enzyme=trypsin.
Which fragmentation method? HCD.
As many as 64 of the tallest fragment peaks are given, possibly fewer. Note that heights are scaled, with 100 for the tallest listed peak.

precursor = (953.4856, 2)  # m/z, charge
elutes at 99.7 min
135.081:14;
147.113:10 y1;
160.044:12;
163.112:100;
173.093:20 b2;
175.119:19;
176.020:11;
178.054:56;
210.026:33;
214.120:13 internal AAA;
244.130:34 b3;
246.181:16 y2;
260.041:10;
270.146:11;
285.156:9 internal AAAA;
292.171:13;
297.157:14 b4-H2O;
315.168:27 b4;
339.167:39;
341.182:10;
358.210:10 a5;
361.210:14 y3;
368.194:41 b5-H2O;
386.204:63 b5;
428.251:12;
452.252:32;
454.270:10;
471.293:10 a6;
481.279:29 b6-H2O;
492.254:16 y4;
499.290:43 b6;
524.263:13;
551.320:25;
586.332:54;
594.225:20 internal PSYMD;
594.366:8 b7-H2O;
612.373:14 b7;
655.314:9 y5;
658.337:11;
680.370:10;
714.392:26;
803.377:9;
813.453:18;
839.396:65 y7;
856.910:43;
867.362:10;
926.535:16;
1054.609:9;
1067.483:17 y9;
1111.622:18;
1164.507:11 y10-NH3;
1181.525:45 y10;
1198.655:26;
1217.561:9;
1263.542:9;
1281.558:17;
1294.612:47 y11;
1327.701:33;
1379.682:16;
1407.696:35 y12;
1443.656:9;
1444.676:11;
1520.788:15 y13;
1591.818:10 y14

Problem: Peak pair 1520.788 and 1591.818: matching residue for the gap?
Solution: The spacing of 71.030 matches alanine (A), whose residue mass is 71.037.

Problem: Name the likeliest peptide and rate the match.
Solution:
- TAAAAIILNNNPSYMDVK (prob. 0.90)

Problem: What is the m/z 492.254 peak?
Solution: The m/z 492.254 peak is y4, meaning the last 4 residues (MDVK), charge 1+.

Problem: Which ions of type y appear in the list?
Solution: y1, y2, y3, y4, y5, y7, y9, y10, y11, y12, y13 and y14.